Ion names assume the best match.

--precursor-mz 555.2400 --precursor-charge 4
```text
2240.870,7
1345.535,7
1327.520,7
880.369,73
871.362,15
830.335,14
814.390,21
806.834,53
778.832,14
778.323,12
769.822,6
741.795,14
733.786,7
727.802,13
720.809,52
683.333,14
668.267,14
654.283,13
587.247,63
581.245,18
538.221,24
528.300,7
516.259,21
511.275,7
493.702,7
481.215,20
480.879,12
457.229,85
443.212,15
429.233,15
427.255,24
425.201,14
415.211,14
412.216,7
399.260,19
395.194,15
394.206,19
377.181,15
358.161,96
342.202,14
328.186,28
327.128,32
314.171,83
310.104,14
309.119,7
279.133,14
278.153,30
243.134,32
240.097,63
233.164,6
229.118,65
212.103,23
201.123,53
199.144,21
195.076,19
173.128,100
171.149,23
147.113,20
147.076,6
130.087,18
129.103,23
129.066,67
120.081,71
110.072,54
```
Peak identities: {"y1+ +K": 147.11, "y2+ +M": 278.15, "y3+ +H": 415.21, "y4+ +T": 516.26, "y11++": 720.81, "y11+++": 480.88, "y12++ +D": 778.32, "y13++ +G": 806.83, "y13+++": 538.22, "y14++ +F": 880.37, "y14+++": 587.25, "y1-H2O+": 129.10, "y1-NH3+": 130.09, "y14-H2O++": 871.36, "b2-H2O+": 240.10, "b3-H2O+": 327.13, "imm(H)": 110.07, "imm(F)": 120.08, "y11+++ iso1": 481.22, "y12++ iso1": 778.83}
Sequence: EQSIFGDHRDEEEETHMK at M+1
Estimated confidence: 90%
PTMs: none
Species: Homo sapiens
Observed mass: 2216.931 Da (M+1 peak)

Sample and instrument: The sample under study is from Homo sapiens. Proteolytic enzyme: trypsin. Dissociation method: HCD.